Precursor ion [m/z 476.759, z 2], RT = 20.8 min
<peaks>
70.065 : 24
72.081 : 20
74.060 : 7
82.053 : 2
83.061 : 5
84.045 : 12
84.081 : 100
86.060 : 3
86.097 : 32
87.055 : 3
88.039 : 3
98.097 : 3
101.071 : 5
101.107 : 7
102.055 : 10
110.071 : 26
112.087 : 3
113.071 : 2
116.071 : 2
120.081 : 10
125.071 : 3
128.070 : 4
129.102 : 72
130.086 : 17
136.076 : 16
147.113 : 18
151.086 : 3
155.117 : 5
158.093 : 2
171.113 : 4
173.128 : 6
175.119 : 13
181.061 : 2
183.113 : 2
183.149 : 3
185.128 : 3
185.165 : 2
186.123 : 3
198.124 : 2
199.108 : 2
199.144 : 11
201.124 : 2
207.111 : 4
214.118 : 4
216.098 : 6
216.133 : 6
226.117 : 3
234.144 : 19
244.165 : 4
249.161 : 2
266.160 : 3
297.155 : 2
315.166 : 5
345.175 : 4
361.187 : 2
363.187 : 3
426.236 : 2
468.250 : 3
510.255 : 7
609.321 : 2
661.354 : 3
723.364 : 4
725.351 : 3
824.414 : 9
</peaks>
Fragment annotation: y1 147.113; y2 234.144; y3 363.187; y4 510.255; y5 609.321; y6 723.364; y7 824.414; y1-H2O 129.102; y1-NH3 130.086; y2-H2O 216.133; y3-H2O 345.175; b4-NH3 426.236; a1 101.107; internal-TNV-H2O 297.155; internal-TNV 315.166; internal-NVF 361.187; imm. V 72.081; imm. T 74.060; imm. E-H2O 84.045; imm. K-NH3 84.081; imm. N 87.055; imm. E 102.055; imm. F 120.081
Top hit: KTNVFESK, 99%
Calculated mass: 951.5025 Da | Intensity explained: 59% | Bonds covered: 7 of 7 | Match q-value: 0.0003 | Organism: Saccharomyces cerevisiae | Observed mass: 951.503 Da | Order not fixed by the main ion series: none

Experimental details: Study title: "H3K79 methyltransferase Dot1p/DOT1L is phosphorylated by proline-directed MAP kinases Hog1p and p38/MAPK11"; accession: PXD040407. Species sampled: Saccharomyces cerevisiae. Conditions of this sample: material: purified Dot1p protein (gel band). Protease used: trypsin. MS instrument: Q Exactive HF.